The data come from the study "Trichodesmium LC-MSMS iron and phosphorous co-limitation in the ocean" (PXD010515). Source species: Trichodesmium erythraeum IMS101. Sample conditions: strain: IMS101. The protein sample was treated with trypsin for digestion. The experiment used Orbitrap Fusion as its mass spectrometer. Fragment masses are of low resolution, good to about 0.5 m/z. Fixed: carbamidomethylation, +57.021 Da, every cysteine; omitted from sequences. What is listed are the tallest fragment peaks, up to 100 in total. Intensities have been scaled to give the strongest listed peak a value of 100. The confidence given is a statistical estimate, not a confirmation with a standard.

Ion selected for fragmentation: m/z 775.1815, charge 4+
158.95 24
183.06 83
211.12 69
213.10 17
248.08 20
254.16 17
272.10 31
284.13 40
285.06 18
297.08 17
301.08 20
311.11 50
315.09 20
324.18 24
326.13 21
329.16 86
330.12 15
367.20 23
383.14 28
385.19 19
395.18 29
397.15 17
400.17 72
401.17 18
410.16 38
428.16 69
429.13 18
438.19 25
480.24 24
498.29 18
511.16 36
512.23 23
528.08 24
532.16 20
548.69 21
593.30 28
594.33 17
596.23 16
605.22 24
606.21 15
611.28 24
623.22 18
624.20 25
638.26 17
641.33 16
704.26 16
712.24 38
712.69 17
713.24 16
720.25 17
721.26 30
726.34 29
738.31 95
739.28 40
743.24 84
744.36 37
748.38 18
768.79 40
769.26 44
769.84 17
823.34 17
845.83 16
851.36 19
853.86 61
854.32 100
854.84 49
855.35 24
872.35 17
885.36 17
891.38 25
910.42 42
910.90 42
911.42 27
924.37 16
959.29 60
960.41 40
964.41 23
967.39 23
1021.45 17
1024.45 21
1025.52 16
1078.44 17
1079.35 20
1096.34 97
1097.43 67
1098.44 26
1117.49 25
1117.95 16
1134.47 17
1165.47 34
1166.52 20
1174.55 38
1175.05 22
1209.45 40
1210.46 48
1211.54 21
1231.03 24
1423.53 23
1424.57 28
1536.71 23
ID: SALGVPIINGQDLLGIITLLHSEPNHFTK (99%)
Mods: none | Formula: C141H229N37O41 | Intensity explained: 42% | Bonds covered: 21 of 28 | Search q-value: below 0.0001 | From protein: Serine phosphatase (Tery_5014, Q10UZ8) | Protein's organism: Trichodesmium erythraeum | Neutral mass: 3096.697 Da
Fragment matches:
248.08,y2 +TK
395.18,y3 +F
532.16,y4 +H
743.24,y6 +PN
872.35,y7 +E
959.29,y8 +S
480.24,y8++
1096.34,y9 +H
548.69,y9++
1209.45,y10 +L
605.22,y10++
1423.53,y12 +TL
712.24,y12++
1536.71,y13 +I
768.79,y13++
853.86,y15++ +GI
910.90,y16++ +L
967.39,y17++ +L
1024.45,y18++ +D
1117.49,y20++ +GQ
1174.55,y21++ +N
1231.03,y22++ +I
158.95,b2 +SA
272.10,b3 +L
329.16,b4 +G
428.16,b5 +V
638.26,b7 +PI
1165.47,b12
1079.35,y9-NH3
410.16,b5-H2O
301.08,a4
429.13,b5 M+1
744.36,y6 M+1
960.41,y8 M+1
1097.43,y9 M+1
1166.52,b12 M+1